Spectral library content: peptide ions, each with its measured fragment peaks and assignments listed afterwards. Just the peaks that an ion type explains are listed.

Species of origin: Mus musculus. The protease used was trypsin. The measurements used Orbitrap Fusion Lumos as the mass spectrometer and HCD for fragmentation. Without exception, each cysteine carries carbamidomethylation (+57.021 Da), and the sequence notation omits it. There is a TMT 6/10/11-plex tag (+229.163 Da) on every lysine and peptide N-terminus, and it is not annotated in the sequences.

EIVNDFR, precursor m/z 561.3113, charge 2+
#1 120.0807 0.14 [imm(F)]
#2 158.0923 0.06 [y1-NH3]
#3 175.1189 0.18 [y1]
#4 230.0770 0.02 [int ND]
#5 230.1701 0.20 [whole tag]
#6 305.1608 0.10 [y2-NH3]
#7 322.1875 1.00 [y2]
#8 331.2181 0.07 [a1]
#9 359.2129 0.25 [b1]
#10 420.1876 0.02 [y3-NH3]
#11 444.3021 0.06 [a2]
#12 472.2970 0.26 [b2]
#13 534.2321 0.02 [y4-NH3]
#14 543.3705 0.03 [a3]
#15 571.3652 0.16 [b3]
#16 650.3254 0.03 [y5]
#17 657.4132 0.02 [a4]
#18 685.4080 0.11 [b4]
#19 763.4095 0.08 [y6]
#20 783.4086 0.05 [b5-NH3]
#21 800.4349 0.70 [b5]
P(correct): 0.99